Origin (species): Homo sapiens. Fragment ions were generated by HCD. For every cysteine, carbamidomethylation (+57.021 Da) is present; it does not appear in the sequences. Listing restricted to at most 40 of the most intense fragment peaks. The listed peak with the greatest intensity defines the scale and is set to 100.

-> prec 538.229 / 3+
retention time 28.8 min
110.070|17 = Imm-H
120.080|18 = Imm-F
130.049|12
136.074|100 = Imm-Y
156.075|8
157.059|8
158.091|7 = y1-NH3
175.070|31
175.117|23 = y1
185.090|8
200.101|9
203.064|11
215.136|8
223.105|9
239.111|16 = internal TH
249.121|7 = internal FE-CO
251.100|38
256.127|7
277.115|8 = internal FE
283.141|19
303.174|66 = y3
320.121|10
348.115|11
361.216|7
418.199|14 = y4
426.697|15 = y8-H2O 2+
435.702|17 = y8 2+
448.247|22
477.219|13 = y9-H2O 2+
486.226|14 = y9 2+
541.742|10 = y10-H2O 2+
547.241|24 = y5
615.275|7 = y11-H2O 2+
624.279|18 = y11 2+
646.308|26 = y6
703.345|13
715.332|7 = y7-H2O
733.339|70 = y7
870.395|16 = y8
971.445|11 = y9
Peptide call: [Acetyl]-CYFETHSVEDAGR, confident, 99%
Modified residues: acetylation on the N-terminus; Chemical formula: C68H97N19O25S; Theoretical neutral mass: 1611.6624 Da; Share of listed intensity explained: 69%; Bonds covered: 9 of 12; Precursor neutral mass: 1611.665 Da; Order taken from the database: C1-Y2, F3-E4, A11-G12